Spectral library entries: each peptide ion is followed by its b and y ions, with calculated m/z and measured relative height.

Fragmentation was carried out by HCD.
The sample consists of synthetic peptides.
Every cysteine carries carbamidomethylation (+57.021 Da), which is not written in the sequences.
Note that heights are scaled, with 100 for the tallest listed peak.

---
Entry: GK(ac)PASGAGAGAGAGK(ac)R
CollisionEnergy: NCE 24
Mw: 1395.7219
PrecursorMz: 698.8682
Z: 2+
mz: [585.305,1169.602,228.134,914.480,786.422,1001.512,658.363,396.224,483.256,530.305,611.315,857.459,601.342,729.400,739.373,1072.549,175.119]
RelativeIntensity: [100,34,20,8,7,7,5,3,3,3,3,3,2,2,2,2,1]
assignment: ["y14++","y14+","b2+","y11+","y9+","y12+","y7+","b4+","b5+","y5+","b7+","y10+","y6+","y8+","b9+","y13+","y1+"]

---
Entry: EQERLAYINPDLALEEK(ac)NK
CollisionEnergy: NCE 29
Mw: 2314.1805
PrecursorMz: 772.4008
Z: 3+
mz: [873.468,1117.564,890.437,802.430,689.346,1003.521,727.373,986.552,1198.631,560.304,599.819,431.261,1101.579,261.156,1329.643,147.113,1312.674,445.722,656.336,559.285,665.325]
RelativeIntensity: [100,95,93,92,75,73,52,52,52,47,47,32,29,22,20,17,16,10,6,5,4]
assignment: ["y7+","b9+","b7+","y6+","y5+","b8+","b6+","y8+","y10+","y4+","y10++","y3+","y9+","y2+","b11+","y1+","y11+","b7++","b5+","b9++","b11++"]

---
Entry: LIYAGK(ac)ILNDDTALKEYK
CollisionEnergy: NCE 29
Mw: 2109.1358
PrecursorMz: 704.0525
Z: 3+
mz: [942.491,227.175,825.441,860.959,1309.663,1196.579,310.176,711.877,655.335,567.314,1422.747,390.239,1082.536,852.483,439.219,796.930,967.509,688.403,680.398,598.793,147.113,751.435,999.033,426.745,461.276,801.487,541.772,484.258]
RelativeIntensity: [100,84,68,56,50,42,30,28,25,21,21,20,20,19,16,15,15,13,12,11,10,8,8,5,5,4,3,2]
assignment: ["y16++","b2+","y14++","y15++","y11+","y10+","y2+","y12++","y11++","y4+","y12+","b3+","y9+","y7+","y3+","y13++","y8+","b6+","y5+","y10++","y1+","y6+","y17++","y7++","b4+","b7+","y9++","y8++"]

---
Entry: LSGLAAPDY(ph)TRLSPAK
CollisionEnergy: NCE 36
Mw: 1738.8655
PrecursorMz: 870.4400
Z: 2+
mz: [1227.577,614.292,258.145,1298.614,1369.651,1015.497,315.203,649.811,1130.524,201.123,147.113,442.266,371.229,402.235,772.468,218.150,513.303,508.252,671.420,685.329]
RelativeIntensity: [100,49,42,26,18,14,12,12,11,8,7,7,6,5,4,3,3,1,1,1]
assignment: ["y10+","y10++","b3+","y11+","y12+","y8+","y3+","y11++","y9+","b2+","y1+","b5+","b4+","y4+","y7+","y2+","b6+","y8++","y6+","y12++"]

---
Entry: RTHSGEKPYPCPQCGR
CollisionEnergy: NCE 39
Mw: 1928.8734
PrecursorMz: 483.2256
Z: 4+
mz: [617.282,392.171,668.311,395.215,175.119,520.230,796.406,528.765,874.366,309.145,447.233,777.313,334.659,198.111,232.140,241.627,398.707,539.268,1134.482,270.138,482.247,385.196,298.491,1056.522]
RelativeIntensity: [100,25,24,19,18,18,16,13,13,11,11,11,9,7,6,6,6,6,5,4,4,3,2,2]
assignment: ["y5+","y3+","b6+","b3+","y1+","y4+","b7+","b9++","y7+","y5++","b8++","y6+","b6++","b3++","y2+","b4++","b7++","b5+","y9+","b5++","b4+","b10+++","b8+++","b9+"]

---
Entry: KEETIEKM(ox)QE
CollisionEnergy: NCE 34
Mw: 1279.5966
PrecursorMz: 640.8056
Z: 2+
mz: [258.145,423.154,730.362,551.249,601.319,387.187,680.292,858.457,567.279,148.060,276.119,1023.466,1152.509,488.235,894.424,1005.492,793.376,503.250]
RelativeIntensity: [100,95,95,90,80,70,70,65,50,45,45,45,45,40,40,35,30,20]
assignment: ["b2+","y3+","b6+","y4+","b5+","b3+","y5+","b7+","b9++","y1+","y2+","y8+","y9+","b4+","y7+","b8+","y6+","b8++"]